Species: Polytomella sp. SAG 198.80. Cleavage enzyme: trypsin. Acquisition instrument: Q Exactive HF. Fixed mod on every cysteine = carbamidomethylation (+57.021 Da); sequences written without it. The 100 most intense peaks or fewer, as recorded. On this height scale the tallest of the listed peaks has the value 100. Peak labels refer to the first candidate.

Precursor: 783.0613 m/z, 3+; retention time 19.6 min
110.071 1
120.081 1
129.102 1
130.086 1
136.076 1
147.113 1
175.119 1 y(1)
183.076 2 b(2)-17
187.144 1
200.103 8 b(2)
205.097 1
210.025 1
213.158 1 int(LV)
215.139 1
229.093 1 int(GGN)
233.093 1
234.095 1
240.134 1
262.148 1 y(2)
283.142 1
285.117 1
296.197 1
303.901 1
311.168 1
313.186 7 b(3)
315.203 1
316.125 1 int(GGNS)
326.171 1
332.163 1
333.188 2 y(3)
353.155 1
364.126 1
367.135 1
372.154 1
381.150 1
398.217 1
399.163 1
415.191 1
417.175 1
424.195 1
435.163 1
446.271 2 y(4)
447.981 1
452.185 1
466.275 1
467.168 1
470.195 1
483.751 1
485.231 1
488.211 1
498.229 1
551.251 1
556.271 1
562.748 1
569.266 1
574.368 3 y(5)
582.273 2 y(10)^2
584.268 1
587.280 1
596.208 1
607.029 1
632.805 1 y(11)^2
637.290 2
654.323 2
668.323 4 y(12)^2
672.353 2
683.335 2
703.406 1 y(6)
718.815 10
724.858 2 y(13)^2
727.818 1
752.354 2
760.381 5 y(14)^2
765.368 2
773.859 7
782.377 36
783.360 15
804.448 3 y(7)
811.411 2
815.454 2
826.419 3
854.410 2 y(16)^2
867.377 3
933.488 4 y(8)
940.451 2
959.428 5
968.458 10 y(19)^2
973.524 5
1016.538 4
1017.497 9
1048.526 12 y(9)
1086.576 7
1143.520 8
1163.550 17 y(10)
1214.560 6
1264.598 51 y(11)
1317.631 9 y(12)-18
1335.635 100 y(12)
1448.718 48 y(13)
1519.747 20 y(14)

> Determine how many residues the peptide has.
It contains 23 residues.

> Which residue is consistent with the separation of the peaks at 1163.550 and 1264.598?
The residue matching the gap of 101.048 is threonine (T), residue mass 101.048.

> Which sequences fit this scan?
AQLVGGNSTAIATDDETEKIASR
Certainty: high, 99%

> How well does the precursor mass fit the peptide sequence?
Error in ppm: -1.8 (calculated m/z 783.0627).

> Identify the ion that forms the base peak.
Identity of m/z 1335.635: y(12) - the last 12 residues (ATDDETEKIASR), charge 1+.